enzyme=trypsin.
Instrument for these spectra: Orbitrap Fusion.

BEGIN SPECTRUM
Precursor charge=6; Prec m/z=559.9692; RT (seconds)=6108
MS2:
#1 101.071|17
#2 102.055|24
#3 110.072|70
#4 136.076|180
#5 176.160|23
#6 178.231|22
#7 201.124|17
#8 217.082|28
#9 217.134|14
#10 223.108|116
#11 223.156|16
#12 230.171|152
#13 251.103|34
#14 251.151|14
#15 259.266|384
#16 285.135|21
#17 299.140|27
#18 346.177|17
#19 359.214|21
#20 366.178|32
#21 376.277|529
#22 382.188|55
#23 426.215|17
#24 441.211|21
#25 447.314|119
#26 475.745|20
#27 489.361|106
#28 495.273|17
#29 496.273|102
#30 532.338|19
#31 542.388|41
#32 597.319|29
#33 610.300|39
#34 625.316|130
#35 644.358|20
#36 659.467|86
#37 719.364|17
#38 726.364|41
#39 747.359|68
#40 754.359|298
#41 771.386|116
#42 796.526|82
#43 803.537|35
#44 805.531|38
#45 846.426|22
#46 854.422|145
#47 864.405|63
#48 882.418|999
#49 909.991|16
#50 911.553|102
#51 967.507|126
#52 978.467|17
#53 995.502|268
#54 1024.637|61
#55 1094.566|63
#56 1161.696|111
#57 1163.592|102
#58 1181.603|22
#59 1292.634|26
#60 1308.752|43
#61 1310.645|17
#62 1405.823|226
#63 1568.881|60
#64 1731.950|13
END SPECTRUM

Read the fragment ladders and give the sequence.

Since the precursor at m/z 559.9692 has charge 6+, its neutral mass is 3353.772 Da.

Here is the y series, read from the C-terminus and starting from water plus a proton (19.018):
y1 376.277: +357.259 = K(+229.16)
y2 489.361: +113.084 = L/I
y4 659.467: +170.106 = a gap (could be A + V, or G + L/I, in either order)
y5 796.526: +137.059 = H
y6 911.553: +115.027 = D
y7 1024.637: +113.084 = L/I
y8 1161.696: +137.059 = H
y10 1405.823: +244.127 = a gap (could be F + P, or L/I + M, in either order)
y11 1568.881: +163.058 = Y
y12 1731.950: +163.069 = Y
Interval from the last y ion to the full peptide (MH+): 1622.83 = a gap, left open

b ions read from the N-terminal end; the starting point is a proton (1.007):
b1 359.214: +358.207 = E with the terminal +229.16
b2 496.273: +137.059 = H
b3 625.316: +129.043 = E
b4 754.359: +129.043 = E
b5 882.418: +128.059 = Q
b6 995.502: +113.084 = L/I
b7 1094.566: +99.064 = V
b8 1181.603: +87.037 = S
b9 1310.645: +129.042 = E

Joining the ladders at b 1310.645 and y 1731.950: 313.19 = a gap, left open

Together the steps give [TMT6plex]-EHEEQLVSE<313.19>YY<244.127>HLDH<170.106>LK[TMT6plex], with each open stretch written as its mass. L stands for leucine or isoleucine, which have the same mass.

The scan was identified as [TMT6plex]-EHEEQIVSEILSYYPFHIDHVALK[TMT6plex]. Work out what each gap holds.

ILS accounts for the 313.19 gap (calc. 313.200).
PF accounts for the 244.127 gap (calc. 244.121).
VA accounts for the 170.106 gap (calc. 170.106).
Whole peptide: calculated 3353.770 Da, measured 3353.772.

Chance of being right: 99%
Peak annotations: imm Q (101.071), imm E (102.055), imm H (110.072), imm Y (136.076), int LS (201.124), int SE (217.082), int SY-CO (223.108), int HI-CO (223.156), intact tag (230.171), int SY (251.103), int HI (251.151), int FH (285.135), b1 (359.214), int HID (366.178), y1 (376.277), int PFH (382.188), y2 (489.361), int PFHI (495.273), b2 (496.273), y3-H2O (542.388), a3 (597.319), int PFHID (610.300), b3 (625.316), y4 (659.467), a4 (726.364), int PFHIDH (747.359), b4 (754.359), y5 (796.526), a5 (854.422), b5-H2O (864.405), b5 (882.418), y13++ (909.991), y6 (911.553), a6 (967.507), b6-NH3 (978.467), b6 (995.502), y7 (1024.637), b7 (1094.566), y8 (1161.696), b8-H2O (1163.592), b8 (1181.603), b9-H2O (1292.634), b9 (1310.645), y10 (1405.823), y11 (1568.881), y12 (1731.950)